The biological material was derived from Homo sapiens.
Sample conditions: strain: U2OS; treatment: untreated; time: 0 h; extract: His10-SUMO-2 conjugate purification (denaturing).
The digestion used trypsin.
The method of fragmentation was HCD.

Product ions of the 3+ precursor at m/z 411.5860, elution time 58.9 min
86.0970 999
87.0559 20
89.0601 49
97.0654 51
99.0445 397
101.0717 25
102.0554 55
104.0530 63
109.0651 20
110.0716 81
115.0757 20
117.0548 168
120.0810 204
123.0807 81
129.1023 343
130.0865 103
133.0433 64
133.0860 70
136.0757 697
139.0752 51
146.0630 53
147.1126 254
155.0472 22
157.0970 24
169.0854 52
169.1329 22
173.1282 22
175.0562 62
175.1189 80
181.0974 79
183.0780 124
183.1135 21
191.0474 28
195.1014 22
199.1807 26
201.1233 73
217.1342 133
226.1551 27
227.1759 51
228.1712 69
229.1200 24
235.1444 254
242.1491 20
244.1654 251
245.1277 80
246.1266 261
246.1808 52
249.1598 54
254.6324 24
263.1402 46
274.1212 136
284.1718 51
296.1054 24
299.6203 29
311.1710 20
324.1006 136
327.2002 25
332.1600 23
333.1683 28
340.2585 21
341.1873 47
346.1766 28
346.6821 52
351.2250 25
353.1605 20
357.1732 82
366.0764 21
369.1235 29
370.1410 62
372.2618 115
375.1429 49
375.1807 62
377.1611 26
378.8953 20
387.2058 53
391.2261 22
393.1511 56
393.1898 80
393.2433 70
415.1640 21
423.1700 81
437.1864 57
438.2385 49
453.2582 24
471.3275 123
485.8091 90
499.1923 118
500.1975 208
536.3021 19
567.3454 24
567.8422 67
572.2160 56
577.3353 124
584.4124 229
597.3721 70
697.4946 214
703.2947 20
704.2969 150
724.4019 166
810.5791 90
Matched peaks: y1+ +K (147.1126), y2+ +P (244.1654), y3+ +K (372.2618), y4+ +V (471.3275), y5+ +L (584.4124), y6+ +I (697.4946), y7+ +I (810.5791), y8++ +C(+57.02) (485.8091), y9++ +Y (567.3454), b2+ +VY (263.1402), b3+ +C(+57.02) (423.1700), y1-H2O+ (129.1023), y1-NH3+ (130.0865), y2-H2O+ (226.1551), b2-H2O+ (245.1277), a2+ (235.1444), internal IIL (340.2585), internal C(+57.02)II (387.2058), internal YC(+57.02)I (437.1864), imm L/I (86.0970), imm C(cam) (133.0433), imm Y (136.0757)
Suggested sequence: VYC(+57.02)IILVKPK (very high, 99%)
Calculated monoisotopic mass: 1231.7363 Da
Error: -0.1 ppm
Intensity explained: 45%
Species: Homo sapiens
Measured neutral mass: 1231.736 Da